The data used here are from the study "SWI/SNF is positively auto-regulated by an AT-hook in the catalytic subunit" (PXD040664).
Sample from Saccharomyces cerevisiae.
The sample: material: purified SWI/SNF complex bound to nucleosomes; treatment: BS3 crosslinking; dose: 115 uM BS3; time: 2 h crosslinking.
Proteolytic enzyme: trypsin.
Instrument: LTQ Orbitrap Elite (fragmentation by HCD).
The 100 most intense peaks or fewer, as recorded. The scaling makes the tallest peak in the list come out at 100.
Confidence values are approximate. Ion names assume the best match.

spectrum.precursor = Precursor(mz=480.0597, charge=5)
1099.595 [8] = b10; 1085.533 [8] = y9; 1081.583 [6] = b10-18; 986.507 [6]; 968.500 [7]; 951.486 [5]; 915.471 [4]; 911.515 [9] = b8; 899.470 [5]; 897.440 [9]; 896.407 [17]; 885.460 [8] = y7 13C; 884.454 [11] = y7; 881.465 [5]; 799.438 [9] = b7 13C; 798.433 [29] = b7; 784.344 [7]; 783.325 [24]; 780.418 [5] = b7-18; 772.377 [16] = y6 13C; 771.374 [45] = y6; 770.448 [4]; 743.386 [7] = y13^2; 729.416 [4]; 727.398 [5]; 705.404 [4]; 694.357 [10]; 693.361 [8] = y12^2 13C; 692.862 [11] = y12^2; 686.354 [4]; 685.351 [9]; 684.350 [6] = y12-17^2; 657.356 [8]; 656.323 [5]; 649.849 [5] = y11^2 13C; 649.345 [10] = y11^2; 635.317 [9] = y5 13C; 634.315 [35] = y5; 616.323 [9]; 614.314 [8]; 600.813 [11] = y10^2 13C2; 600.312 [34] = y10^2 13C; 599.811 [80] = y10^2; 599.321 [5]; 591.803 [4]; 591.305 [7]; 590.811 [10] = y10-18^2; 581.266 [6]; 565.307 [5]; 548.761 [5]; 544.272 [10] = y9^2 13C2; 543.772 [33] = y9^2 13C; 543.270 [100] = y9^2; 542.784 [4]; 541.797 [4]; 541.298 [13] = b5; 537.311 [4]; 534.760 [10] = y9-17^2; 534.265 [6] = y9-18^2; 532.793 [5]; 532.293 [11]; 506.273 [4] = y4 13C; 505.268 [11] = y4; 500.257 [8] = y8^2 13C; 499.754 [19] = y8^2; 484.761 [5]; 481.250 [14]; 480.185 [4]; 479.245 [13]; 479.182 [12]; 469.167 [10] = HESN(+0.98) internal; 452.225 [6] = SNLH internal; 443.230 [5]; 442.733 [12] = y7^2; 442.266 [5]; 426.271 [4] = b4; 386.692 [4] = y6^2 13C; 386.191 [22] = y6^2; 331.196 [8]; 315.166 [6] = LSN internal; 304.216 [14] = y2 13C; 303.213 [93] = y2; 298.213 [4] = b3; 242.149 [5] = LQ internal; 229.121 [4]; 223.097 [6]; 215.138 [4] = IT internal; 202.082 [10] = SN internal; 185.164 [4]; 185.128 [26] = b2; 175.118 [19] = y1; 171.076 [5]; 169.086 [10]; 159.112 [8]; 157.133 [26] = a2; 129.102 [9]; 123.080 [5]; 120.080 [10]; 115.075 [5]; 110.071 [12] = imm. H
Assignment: IALQDKEITSVLSNLHESN(+0.98)KR, 99%
Modifications: deamidation on N19; Chemical formula: C102H174N30O36; Calculated monoisotopic mass: 2395.2707 Da; Error: -3.6 ppm; Share of listed intensity explained: 71%; Bond coverage: 17 of 20; Protein match: Transcription regulatory protein SNF12 (SNF12, P53628); Taxon: Saccharomyces cerevisiae; Measured neutral mass: 2395.262 Da; Residues the ladder does not order: I1-A2, K6-E7, S18-N19